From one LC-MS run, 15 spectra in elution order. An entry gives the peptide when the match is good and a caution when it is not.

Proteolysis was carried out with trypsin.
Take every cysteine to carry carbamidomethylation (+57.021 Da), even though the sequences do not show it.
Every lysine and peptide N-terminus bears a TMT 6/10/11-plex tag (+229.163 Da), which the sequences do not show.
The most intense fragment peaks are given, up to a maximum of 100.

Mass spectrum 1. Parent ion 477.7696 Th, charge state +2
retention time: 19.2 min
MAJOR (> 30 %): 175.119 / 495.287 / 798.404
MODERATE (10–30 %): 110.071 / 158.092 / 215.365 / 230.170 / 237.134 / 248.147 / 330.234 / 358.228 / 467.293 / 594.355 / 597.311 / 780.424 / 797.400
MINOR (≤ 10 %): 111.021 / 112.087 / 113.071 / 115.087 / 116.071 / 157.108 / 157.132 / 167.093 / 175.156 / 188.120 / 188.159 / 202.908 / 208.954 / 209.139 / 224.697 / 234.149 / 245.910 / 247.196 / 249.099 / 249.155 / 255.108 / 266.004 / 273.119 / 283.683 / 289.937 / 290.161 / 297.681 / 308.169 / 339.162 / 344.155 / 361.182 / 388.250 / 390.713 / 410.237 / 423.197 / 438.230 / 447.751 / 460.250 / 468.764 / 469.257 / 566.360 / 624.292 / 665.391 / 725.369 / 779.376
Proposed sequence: no reliable match
Precursor neutral mass: 953.525 Da

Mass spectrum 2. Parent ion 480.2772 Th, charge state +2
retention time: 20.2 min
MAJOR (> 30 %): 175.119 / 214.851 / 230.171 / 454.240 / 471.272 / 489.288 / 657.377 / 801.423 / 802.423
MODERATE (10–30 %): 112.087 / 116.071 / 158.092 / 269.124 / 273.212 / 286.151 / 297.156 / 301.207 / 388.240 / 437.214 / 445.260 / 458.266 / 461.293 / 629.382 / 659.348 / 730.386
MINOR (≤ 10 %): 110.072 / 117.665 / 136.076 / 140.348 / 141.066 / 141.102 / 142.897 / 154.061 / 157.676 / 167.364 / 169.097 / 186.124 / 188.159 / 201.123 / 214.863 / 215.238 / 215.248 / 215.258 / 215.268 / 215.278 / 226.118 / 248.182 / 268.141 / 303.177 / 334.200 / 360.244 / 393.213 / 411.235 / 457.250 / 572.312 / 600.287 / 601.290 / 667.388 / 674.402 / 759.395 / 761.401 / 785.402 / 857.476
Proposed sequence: ASTPAQR
P(correct): 50%
Other contenders: anything else (50%)
Precursor neutral mass: 958.540 Da
Explained peaks: y1 at 175.119, b3 at 489.288, whole tag at 230.171, b5 at 657.377, y4 at 471.272, y4-NH3 at 454.240, a5 at 629.382, b1 at 301.207, b2 at 388.240, a3 at 461.293, y2-NH3 at 286.151, y6 at 659.348, a1 at 273.212, y1-NH3 at 158.092, Imm-R-NH3 at 112.087, internal PAQ at 297.156, internal PA at 169.097, y2 at 303.177, internal PA-CO at 141.102, y5 at 572.312, a2 at 360.244

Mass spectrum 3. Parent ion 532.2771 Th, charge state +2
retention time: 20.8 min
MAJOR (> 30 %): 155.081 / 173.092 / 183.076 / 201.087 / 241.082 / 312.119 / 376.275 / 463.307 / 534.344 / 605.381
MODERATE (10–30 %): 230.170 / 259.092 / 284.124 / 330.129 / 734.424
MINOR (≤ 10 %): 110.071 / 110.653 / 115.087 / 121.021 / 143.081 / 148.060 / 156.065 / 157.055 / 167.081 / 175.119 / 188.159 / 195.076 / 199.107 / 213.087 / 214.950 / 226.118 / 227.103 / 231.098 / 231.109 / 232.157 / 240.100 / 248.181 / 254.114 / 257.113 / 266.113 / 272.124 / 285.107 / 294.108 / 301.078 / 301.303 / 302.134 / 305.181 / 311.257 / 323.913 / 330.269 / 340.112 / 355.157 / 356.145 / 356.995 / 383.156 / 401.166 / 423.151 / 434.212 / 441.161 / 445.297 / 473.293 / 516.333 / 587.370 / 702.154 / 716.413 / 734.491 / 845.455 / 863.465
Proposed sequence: unidentified
Precursor neutral mass: 1062.540 Da

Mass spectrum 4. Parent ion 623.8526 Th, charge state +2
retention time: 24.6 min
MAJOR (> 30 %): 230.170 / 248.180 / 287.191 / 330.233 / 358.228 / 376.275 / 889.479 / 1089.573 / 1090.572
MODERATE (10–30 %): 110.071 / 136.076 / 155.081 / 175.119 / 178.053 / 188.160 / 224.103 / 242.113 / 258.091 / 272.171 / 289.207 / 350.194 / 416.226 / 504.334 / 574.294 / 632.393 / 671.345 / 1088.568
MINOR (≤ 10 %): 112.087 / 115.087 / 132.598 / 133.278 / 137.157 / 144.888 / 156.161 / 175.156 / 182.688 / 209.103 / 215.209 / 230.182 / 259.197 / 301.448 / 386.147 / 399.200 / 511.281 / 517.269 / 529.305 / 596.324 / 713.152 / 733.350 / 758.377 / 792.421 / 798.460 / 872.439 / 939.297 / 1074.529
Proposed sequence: GAPCQQK
P(correct): 90%
Other contenders: none
Calculated monoisotopic mass: 1245.6905 Da | Precursor neutral mass: 1245.691 Da
Explained peaks: whole tag at 230.170, b2 at 358.228, y5 at 889.479, a2 at 330.233, b1 at 287.191, y1 at 376.275, y2 at 504.334, y3 at 632.393, y4 at 792.421, a1 at 259.197, internal PCQ at 386.147

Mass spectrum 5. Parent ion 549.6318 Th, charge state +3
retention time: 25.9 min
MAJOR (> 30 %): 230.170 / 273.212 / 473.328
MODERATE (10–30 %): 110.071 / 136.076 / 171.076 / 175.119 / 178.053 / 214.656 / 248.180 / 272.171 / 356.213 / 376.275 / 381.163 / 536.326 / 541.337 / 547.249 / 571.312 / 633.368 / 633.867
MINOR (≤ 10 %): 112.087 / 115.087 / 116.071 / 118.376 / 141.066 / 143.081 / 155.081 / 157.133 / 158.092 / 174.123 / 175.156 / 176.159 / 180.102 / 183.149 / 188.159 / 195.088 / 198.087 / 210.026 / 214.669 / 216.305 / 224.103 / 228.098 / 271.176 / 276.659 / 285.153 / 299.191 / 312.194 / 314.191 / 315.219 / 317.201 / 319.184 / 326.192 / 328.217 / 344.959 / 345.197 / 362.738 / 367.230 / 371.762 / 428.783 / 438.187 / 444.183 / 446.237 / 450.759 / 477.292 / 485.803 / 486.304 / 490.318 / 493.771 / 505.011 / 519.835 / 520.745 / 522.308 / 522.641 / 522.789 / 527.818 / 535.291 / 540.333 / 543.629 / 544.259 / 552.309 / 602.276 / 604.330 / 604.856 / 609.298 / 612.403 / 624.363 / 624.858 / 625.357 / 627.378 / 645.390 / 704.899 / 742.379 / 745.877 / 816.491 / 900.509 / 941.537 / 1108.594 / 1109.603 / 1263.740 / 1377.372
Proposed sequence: no reliable match
Precursor neutral mass: 1645.874 Da

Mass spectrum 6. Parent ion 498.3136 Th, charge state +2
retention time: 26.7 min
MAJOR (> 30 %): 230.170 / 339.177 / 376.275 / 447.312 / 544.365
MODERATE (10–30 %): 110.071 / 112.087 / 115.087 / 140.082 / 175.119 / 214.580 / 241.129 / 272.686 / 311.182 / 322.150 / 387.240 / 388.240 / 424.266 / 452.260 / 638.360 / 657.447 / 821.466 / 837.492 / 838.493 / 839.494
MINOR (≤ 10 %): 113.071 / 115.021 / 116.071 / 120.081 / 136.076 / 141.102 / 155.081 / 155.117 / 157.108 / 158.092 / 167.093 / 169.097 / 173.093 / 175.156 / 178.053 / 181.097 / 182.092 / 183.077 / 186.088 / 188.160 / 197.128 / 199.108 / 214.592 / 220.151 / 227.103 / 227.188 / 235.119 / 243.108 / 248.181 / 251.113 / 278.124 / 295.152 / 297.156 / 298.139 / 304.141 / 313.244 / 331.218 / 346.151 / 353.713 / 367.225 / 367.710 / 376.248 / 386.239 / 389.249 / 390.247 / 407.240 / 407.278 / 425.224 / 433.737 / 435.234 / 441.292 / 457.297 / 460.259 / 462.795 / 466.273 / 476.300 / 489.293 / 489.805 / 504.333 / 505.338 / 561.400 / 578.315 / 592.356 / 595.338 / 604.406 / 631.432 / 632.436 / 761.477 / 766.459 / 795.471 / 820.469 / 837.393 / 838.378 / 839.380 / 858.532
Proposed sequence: no confident match
Precursor neutral mass: 994.613 Da

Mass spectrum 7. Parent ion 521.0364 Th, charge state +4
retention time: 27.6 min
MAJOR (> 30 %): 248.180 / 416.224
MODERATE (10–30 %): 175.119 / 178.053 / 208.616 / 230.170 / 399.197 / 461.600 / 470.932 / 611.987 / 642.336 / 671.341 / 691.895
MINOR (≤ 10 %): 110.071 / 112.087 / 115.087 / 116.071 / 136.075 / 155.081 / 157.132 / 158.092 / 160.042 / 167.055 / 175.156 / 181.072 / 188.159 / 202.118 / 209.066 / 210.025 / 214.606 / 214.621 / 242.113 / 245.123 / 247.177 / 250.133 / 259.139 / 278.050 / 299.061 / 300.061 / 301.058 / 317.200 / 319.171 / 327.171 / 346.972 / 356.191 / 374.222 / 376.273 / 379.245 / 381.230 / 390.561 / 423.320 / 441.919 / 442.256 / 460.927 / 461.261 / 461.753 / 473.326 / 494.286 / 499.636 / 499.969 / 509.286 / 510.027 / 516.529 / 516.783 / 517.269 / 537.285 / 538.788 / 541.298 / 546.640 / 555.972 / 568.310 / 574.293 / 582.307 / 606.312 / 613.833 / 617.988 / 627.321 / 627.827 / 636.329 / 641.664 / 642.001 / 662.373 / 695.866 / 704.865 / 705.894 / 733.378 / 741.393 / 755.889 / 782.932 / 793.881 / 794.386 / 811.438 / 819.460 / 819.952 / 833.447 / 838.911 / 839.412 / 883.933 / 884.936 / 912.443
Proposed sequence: unidentified
Precursor neutral mass: 2080.116 Da

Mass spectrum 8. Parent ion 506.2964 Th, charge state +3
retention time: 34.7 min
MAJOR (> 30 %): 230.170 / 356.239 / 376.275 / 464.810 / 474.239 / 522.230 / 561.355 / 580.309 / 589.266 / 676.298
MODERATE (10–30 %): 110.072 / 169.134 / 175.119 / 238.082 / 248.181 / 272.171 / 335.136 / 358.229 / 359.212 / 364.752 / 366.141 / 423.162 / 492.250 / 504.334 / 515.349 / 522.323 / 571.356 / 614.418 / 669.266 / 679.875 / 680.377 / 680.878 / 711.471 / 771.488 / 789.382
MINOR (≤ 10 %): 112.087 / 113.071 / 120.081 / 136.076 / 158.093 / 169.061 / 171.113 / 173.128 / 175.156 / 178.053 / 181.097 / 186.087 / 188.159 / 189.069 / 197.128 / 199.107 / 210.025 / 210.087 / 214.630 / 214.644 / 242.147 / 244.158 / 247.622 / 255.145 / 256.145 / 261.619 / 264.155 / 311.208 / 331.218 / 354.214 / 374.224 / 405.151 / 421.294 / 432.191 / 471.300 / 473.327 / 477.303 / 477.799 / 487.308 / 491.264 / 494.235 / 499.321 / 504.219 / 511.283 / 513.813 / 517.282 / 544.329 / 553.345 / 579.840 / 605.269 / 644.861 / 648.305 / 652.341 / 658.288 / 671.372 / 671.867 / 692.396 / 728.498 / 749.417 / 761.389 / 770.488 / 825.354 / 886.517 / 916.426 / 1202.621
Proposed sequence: ECNRKVPR
P(correct): 45%
Other contenders: anything else (55%)
Precursor neutral mass: 1515.867 Da
Explained peaks: whole tag at 230.170, y4-NH3^2 at 356.239, y4-NH3 at 711.471, b4 at 789.382, y1 at 175.119, y2 at 272.171, y4^2 at 364.752, b1 at 359.212, a4 at 761.389, a1 at 331.218, y7^2 at 579.840, y1-NH3 at 158.093, y2-NH3 at 255.145, y4 at 728.498, y3-NH3 at 354.214, Imm-R-NH3 at 112.087

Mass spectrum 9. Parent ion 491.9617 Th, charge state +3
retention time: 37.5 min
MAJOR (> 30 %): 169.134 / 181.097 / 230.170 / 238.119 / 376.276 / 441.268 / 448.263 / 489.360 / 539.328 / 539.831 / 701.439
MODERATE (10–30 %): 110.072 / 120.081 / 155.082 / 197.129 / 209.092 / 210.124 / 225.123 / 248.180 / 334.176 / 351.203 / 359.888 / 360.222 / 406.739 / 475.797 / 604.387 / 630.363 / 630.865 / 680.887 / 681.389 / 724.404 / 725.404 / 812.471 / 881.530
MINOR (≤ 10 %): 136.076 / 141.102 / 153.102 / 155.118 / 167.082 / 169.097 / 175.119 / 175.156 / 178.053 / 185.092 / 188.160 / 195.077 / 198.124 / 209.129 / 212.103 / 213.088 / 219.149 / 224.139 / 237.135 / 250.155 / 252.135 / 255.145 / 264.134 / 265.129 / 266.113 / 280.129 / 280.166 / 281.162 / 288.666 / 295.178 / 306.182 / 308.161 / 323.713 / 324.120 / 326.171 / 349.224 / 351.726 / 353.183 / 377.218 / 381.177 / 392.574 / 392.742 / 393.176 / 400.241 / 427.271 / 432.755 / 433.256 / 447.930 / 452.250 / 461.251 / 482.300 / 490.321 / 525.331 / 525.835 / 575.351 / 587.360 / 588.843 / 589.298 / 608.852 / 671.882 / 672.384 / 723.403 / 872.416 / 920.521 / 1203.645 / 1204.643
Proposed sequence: unidentified
Precursor neutral mass: 1472.863 Da

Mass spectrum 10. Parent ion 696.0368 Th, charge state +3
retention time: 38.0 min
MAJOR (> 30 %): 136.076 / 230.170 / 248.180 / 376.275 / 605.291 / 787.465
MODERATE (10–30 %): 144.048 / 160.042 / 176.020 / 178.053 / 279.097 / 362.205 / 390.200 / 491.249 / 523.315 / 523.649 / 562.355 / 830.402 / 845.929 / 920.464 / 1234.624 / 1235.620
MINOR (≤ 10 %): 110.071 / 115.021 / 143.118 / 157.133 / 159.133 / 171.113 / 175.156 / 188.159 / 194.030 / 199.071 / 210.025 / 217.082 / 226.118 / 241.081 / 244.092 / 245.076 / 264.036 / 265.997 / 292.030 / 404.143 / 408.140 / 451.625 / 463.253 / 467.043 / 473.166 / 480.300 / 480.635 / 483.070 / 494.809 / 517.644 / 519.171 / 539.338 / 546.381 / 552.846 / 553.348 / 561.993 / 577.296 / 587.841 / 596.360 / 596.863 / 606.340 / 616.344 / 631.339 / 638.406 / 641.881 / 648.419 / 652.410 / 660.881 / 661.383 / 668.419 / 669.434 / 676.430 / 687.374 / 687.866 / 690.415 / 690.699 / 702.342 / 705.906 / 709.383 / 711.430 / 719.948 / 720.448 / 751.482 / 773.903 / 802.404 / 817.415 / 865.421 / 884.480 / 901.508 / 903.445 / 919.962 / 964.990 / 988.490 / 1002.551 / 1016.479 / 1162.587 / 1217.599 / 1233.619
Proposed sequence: unknown
Precursor neutral mass: 2085.089 Da

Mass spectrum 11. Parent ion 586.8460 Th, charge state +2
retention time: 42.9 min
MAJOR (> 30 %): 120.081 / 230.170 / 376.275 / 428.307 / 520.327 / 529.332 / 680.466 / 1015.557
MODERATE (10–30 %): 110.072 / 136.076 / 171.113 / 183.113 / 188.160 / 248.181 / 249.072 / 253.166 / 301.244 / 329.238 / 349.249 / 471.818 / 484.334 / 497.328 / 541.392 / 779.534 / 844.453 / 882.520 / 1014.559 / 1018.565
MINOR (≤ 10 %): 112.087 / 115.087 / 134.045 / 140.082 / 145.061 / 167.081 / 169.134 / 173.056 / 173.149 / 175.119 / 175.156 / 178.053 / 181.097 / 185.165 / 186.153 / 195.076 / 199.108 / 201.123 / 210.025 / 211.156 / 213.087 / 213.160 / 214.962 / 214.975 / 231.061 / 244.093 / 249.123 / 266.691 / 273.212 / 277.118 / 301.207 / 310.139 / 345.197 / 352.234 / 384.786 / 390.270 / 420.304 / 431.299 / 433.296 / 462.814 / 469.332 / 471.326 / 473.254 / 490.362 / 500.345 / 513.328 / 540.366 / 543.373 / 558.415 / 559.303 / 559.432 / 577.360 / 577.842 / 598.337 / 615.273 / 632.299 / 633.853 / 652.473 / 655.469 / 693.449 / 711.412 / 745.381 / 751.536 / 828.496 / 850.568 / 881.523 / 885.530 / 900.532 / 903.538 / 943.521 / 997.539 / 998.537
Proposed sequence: VVIRVAGDD
P(correct): 75%
Other contenders: anything else (25%)
Precursor neutral mass: 1171.677 Da
Explained peaks: whole tag at 230.170, b4-NH3 at 680.466, b8^2 at 520.327, b2 at 428.307, b1 at 329.238, b5-NH3 at 779.534, b4^2 at 349.249, b3 at 541.392, y8 at 844.453, a1 at 301.244, y2 at 249.072, y1 at 134.045, internal AGD at 244.093, Imm-R-NH3 at 112.087, b6-NH3 at 850.568, b5-NH3^2 at 390.270, b7^2 at 462.814, prec-H2O^2 at 577.842, y6 at 632.299, y6-NH3 at 615.273, y2-H2O at 231.061, y7 at 745.381

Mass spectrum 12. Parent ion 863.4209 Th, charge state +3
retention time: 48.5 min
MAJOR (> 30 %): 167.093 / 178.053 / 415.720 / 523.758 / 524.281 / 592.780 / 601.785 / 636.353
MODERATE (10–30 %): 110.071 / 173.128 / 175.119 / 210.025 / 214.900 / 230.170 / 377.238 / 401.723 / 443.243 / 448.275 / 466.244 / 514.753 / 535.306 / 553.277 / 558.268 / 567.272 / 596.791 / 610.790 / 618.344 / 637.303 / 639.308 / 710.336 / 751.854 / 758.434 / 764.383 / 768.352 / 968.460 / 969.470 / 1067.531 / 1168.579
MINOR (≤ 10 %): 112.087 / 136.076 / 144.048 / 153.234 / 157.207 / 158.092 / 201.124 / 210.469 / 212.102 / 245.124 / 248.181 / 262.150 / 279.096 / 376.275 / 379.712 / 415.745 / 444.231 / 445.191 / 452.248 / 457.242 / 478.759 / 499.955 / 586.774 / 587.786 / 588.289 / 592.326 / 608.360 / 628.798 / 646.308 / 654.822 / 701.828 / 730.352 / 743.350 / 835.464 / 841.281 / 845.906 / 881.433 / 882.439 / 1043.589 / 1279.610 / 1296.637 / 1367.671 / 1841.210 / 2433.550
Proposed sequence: FASTHTDSSEQTVSLEDYVSR
P(correct): 90%
Other contenders: none
Calculated monoisotopic mass: 2587.2241 Da | Precursor neutral mass: 2587.241 Da
Explained peaks: y4 at 524.281, b4 at 636.353, whole tag at 230.170, y8 at 968.460, y1 at 175.119, Imm-H at 110.071, b4-H2O at 618.344, y10 at 1168.579, y5 at 639.308, y6 at 768.352, b3 at 535.306, b1 at 377.238, y9 at 1067.531, b2 at 448.275, y2-NH3 at 245.124, a4 at 608.360, y11 at 1296.637, y11-NH3 at 1279.610, y2 at 262.150, Imm-Y at 136.076, y7 at 881.433, y1-NH3 at 158.092, internal SLED at 445.191, b11-H2O^2 at 701.828, Imm-R-NH3 at 112.087

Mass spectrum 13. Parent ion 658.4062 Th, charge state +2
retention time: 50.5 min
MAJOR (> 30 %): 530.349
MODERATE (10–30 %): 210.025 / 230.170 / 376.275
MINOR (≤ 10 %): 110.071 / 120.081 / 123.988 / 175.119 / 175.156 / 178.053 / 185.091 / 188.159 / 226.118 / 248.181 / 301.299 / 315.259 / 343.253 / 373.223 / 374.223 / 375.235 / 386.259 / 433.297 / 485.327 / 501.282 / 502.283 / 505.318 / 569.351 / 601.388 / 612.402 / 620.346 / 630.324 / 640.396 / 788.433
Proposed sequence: unassigned
Precursor neutral mass: 1314.798 Da

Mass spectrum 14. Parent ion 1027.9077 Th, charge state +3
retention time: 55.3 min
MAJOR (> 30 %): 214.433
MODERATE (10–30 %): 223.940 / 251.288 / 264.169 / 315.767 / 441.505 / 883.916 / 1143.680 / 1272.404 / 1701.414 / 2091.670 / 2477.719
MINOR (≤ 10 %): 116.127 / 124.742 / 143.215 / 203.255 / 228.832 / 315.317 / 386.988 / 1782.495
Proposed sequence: unidentified
Precursor neutral mass: 3080.701 Da

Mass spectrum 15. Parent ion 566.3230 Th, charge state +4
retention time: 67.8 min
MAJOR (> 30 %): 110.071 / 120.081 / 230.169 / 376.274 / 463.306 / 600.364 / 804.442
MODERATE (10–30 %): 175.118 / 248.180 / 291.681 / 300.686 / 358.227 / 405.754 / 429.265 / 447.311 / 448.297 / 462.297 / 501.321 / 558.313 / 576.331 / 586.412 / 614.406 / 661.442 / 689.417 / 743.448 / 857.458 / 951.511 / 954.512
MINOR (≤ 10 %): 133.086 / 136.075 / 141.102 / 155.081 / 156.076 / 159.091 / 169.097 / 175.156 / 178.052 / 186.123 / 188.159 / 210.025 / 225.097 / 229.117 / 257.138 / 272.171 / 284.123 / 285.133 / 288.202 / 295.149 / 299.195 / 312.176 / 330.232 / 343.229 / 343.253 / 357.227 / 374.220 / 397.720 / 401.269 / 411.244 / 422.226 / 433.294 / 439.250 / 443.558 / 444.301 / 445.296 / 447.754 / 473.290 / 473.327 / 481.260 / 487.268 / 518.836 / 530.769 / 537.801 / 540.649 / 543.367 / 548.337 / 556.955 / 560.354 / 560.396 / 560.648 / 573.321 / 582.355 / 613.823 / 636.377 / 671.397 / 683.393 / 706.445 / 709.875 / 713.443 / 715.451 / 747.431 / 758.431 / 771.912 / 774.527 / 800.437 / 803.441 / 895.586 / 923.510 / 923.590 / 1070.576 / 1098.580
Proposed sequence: no peptide assigned
Precursor neutral mass: 2261.263 Da